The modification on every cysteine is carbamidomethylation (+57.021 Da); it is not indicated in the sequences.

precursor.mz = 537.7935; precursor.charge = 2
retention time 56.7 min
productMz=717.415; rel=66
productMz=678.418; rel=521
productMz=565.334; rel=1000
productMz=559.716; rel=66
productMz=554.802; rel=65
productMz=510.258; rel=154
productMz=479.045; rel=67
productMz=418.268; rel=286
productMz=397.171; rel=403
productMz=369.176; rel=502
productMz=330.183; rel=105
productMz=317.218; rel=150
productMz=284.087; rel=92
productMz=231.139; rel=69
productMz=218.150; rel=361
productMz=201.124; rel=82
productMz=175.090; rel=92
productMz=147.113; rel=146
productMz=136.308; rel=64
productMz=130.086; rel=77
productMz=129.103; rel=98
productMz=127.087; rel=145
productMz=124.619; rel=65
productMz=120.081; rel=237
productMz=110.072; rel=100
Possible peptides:
1) (-18.01)-EGDLLFTVAK	favoured, 75%
2) another sequence or form	outside chance, 25%
Matched peaks:
mz,ion
120.081,F immonium
129.103,y1-H2O
130.086,y1-NH3
147.113,y1
201.124,y2-NH3
218.150,y2
284.087,b3
317.218,y3
369.176,a4
397.171,b4
418.268,y4
510.258,b5
565.334,y5
678.418,y6

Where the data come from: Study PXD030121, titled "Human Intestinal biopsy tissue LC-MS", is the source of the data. Sample species: Homo sapiens. Proteomic analysis of colon biopsy tissue from ulcerative colitis patients, comparing responders and non-responders to infliximab, and severe versus mild disease without infliximab history. The aim is to identify candidate drug targets and predictors of non-response to infliximab. Recorded for this sample: material: colon biopsy tissue; clinical group: severe ulcerative colitis; treatment: none (no infliximab history). Protease for the digest: trypsin. The instrument was Orbitrap Exploris 480, and the fragmentation method was HCD.